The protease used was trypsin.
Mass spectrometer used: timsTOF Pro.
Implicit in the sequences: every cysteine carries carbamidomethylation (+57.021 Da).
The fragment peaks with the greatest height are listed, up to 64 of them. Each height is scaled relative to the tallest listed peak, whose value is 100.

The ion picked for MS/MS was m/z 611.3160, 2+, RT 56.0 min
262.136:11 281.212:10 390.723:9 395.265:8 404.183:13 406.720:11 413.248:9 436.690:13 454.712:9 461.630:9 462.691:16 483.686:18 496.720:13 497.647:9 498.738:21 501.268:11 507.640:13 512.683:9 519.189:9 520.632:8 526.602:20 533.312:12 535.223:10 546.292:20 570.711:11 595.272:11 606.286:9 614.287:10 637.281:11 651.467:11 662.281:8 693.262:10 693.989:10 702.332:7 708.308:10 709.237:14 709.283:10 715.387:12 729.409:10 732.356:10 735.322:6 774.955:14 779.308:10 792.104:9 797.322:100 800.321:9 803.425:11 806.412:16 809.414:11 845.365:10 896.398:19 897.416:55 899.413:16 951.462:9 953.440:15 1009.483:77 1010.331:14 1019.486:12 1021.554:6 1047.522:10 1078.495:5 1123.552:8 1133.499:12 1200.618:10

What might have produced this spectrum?
VLLVSDDFADK
Conf.: 98%
Alternatives: none in contention

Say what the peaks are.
{"y2": 262.136, "y5": 595.272, "y7": 797.322, "y8": 896.398, "y9": 1009.483}